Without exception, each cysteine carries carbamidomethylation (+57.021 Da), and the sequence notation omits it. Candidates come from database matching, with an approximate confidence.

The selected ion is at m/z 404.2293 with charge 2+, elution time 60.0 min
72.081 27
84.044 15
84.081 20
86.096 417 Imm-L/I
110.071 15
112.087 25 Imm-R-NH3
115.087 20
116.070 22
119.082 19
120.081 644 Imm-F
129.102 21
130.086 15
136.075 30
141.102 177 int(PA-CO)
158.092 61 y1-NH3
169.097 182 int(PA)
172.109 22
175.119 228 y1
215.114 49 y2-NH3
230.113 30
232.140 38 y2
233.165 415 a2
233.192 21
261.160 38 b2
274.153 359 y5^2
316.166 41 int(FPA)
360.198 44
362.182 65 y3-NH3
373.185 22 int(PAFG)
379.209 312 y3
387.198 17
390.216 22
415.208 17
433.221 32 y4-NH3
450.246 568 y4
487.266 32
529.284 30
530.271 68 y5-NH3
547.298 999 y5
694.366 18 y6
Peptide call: LFPAFGR (confident)
Modified residues: none; Molecular formula: C40H58N10O8; Calculated monoisotopic mass: 806.4439 Da; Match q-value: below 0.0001; Protein match: Uncharacterized protein (TGME49_316255, S8GBG4); Residues: 13-19; Species: Toxoplasma gondii; Observed mass: 806.444 Da; Order taken from the database: none

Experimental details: The biological source of the sample is Toxoplasma gondii ME49. The sample: strain: ME49; extract: in-gel tryptic digest. Cleaved with trypsin. For these measurements the instrument was Orbitrap Eclipse.